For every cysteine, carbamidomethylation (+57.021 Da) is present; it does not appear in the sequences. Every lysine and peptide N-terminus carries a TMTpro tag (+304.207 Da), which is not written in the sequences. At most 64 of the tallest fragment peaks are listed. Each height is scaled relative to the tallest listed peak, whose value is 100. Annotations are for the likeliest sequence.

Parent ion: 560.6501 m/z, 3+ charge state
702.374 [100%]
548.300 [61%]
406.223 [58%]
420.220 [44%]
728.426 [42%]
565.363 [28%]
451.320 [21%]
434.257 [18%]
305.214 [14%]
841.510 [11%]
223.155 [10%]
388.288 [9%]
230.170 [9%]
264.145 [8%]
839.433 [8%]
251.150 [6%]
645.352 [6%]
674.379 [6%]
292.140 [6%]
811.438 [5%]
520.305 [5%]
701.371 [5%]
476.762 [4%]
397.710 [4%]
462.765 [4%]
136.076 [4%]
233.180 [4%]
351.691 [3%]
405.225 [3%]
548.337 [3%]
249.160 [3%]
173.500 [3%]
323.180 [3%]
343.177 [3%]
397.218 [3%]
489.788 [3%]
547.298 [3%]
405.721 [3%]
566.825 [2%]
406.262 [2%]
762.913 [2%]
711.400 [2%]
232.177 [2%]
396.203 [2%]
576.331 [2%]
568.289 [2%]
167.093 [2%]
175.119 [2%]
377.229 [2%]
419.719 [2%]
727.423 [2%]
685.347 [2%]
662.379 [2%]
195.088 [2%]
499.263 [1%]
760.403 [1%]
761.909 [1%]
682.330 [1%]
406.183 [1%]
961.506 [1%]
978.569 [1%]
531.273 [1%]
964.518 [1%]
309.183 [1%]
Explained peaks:
136.076,imm Y
167.093,int GH-CO
195.088,int GH
223.155,int HI-CO
251.150,int HI
292.140,int PGH
305.214,tag ion
405.225,int PGHI
406.183,int NPGH
406.262,a1
420.220,b5++
434.257,b1
451.320,y1
476.762,b6++
489.788,y5++
520.305,a2
531.273,b2-NH3
548.300,b2
548.337,y2-NH3
565.363,y2
566.825,y7++
568.289,int PGHIY
645.352,b3
674.379,a4
682.330,int PGHIYN
685.347,b4-NH3
702.374,b4
711.400,y3-NH3
728.426,y3
811.438,a5
839.433,b5
841.510,y4
978.569,y5
Call: ENPGHIYNK
Estimated confidence: very high, 99%
Precursor error: -0.2 ppm
Intensity explained: 74%
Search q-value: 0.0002
Protein: TMEM9 domain family, member B (Tmem9b, D3ZW49)

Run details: The sample analysed here came from Rattus norvegicus. Conditions of this sample: material: whole brain. Enzyme: trypsin. Instrument and fragmentation method: Orbitrap Fusion, HCD.